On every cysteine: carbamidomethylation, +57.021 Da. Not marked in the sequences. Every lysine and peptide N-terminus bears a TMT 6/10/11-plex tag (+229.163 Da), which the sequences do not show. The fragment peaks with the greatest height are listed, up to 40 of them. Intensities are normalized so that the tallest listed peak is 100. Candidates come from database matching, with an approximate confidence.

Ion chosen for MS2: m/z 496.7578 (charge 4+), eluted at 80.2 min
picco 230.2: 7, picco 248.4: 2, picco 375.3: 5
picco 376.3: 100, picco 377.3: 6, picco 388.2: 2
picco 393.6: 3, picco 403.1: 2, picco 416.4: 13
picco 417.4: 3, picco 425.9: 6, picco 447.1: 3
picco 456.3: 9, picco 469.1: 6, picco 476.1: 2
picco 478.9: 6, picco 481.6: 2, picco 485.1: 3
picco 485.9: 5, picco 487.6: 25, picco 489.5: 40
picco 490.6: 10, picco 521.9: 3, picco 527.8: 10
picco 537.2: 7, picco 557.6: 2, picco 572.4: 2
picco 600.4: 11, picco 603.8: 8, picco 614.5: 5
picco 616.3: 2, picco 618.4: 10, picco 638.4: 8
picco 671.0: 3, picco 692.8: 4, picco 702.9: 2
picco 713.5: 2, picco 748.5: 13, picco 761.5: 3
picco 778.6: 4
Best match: GEALLQTPECEIK, carrying a calcium ion in place of two protons (+37.947 Da) at an undetermined site
Match confidence: 90%
From protein: Titin (Ttn, A2ASS6) | Location: 13932-13944 | Taxon: Mus musculus | Precursor neutral mass: 1983.002 Da
Labelled peaks: 376.3 y1, 377.3 y1 M+1, 416.4 b2, 417.4 b2 M+1, 487.6 b3, 489.5 y2, 490.6 y2 M+1, 521.9 y6++, 600.4 b4, 603.8 b9++, 618.4 y3, 713.5 b5, 748.5 b11++, 761.5 y4-NH3, 778.6 y4

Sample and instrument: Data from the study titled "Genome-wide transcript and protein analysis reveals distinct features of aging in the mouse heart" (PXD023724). The sample was prepared from Mus musculus. Experimental condition: strain: Diversity Outbred; material: heart; mixed in run: 10 mice of ages 6, 12 and 18 months, both sexes. Proteins were cut into peptides with trypsin. How were the spectra acquired? On Orbitrap Fusion, using CID. Fragments were measured at unit resolution, so match them within 0.5 m/z.